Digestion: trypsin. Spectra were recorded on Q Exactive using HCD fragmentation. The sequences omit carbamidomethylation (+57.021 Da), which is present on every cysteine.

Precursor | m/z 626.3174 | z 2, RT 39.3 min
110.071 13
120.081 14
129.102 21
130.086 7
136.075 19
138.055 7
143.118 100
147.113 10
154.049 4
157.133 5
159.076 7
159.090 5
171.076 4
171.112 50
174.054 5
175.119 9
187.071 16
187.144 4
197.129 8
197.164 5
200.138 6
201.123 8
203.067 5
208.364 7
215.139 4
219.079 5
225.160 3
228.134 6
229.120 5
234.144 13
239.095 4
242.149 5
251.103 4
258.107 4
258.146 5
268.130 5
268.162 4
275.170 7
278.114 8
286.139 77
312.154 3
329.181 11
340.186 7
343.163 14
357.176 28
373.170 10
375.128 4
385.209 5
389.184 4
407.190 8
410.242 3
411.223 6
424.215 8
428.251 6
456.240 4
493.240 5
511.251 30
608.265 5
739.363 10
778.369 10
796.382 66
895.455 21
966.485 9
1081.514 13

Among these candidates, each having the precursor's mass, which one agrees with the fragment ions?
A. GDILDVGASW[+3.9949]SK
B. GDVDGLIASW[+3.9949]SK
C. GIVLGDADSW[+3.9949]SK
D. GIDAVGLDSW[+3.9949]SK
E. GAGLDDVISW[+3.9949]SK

Candidate D.

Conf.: 90%
Peak annotations: 129.102 = y1-H2O, 130.086 = y1-NH3, 143.118 = a2, 147.113 = y1, 159.076 = DA-CO internal, 159.090 = imm(W), 171.112 = b2, 187.071 = DA internal, 201.123 = ID-CO internal, 203.067 = DS internal, 228.134 = AVG internal, 229.120 = ID internal, 234.144 = y2, 258.146 = a3, 268.130 = b3-H2O, 278.114 = SW[+3.9949] internal, 286.139 = b3, 329.181 = a4, 343.163 = DAVG internal, 357.176 = b4, 373.170 = GLDS internal, 385.209 = VGLD internal, 407.190 = y3-NH3, 424.215 = y3, 428.251 = a5, 456.240 = b5, 493.240 = y4-H2O, 511.251 = y4, 608.265 = y5-H2O, 739.363 = y6, 778.369 = y7-H2O, 796.382 = y7, 895.455 = y8, 966.485 = y9, 1081.514 = y10